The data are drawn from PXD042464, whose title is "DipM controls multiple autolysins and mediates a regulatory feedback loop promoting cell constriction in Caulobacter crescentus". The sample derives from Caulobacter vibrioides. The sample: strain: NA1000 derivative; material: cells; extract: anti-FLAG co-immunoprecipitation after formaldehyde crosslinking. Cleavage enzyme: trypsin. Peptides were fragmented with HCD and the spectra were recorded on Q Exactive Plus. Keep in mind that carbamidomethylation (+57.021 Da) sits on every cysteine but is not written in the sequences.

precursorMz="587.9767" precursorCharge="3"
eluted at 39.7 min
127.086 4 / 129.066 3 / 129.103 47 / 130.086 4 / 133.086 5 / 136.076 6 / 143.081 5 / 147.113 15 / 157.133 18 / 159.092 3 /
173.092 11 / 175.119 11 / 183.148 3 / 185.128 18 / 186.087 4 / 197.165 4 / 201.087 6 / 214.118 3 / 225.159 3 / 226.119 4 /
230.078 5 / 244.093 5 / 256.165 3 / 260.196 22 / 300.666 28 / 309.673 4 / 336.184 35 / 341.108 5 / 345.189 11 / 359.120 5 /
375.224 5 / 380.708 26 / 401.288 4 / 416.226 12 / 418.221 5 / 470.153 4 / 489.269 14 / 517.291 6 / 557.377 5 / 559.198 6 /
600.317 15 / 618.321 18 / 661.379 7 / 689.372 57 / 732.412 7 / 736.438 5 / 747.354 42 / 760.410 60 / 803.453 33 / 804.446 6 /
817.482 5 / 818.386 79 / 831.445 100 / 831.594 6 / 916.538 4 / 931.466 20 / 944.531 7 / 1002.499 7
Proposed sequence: RFNVTAAALAEENDLK
Confidence: very high
Modified residues: none
Calculated monoisotopic mass: 1760.9057 Da
Precursor mass error: +1.5 ppm
Matched intensity: 87%
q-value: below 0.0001
Protein match: Cell division protein DipM (dipM, A0A0H3C9Q9)
Protein positions: 187-202
Precursor neutral mass: 1760.908 Da
Order not shown by the fragments: R1-N3
Explained peaks: 147.113: y1 | 260.196: y2 | 375.224: y3 | 489.269: y4 | 747.354: y6 | 818.386: y7 | 931.466: y8 | 1002.499: y9 | 418.221: b3 | 517.291: b4 | 309.673: b5²⁺ | 689.372: b6 | 345.189: b6²⁺ | 760.410: b7 | 380.708: b7²⁺ | 831.445: b8 | 416.226: b8²⁺ | 944.531: b9 | 129.103: y1-H2O | 130.086: y1-NH3 | 600.317: b5-H2O | 300.666: b5-H2O²⁺ | 336.184: b6-H2O²⁺ | 661.379: a6 | 732.412: a7 | 803.453: a8 | 916.538: a9 | 143.081: int. AA | 157.133: int. AL-CO | 173.092: int. TA | 185.128: int. AL | 201.087: int. AE | 214.118: int. NV | 230.078: int. ND | 244.093: int. EN | 256.165: int. AAL | 341.108: int. END-H2O | 359.120: int. END